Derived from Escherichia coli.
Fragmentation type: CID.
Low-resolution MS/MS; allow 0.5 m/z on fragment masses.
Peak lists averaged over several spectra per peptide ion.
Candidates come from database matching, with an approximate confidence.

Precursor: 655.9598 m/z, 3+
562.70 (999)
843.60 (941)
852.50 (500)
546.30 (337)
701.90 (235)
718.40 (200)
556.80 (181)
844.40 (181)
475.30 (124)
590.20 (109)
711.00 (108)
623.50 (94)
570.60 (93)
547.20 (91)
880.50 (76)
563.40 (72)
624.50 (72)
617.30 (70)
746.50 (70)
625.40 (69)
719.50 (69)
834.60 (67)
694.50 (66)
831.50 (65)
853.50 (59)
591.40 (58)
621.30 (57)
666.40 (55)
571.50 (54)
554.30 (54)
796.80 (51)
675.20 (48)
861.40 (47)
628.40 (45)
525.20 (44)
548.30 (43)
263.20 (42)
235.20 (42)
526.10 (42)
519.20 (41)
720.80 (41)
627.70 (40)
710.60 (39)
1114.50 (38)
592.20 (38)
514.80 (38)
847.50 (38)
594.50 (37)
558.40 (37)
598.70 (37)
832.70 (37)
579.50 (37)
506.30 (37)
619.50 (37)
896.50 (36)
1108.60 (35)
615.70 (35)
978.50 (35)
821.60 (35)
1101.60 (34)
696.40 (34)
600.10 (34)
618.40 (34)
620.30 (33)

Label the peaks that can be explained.
y4 475.30; y5 +A 546.30; y6 +A 617.30; y7 +T 718.40; y9++ +YM[+15.9949] 514.80; y15++ 852.50; b2 +VY 263.20; b9 1101.60; b12++ +M[+15.9949]TA 711.00; b14++ +AT 796.80; b16++ +QA 896.50; y15-H2O++ 843.60; b12-H2O++ 701.90; a2 235.20; y10-H2O++ or y10-NH3++ 570.60; y5 isotope 547.20; y6 isotope 618.40; y7 isotope 719.50

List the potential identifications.
VYPGNYDEYM[+15.9949]TAATQAR
Confidence: confident
Other candidates: none found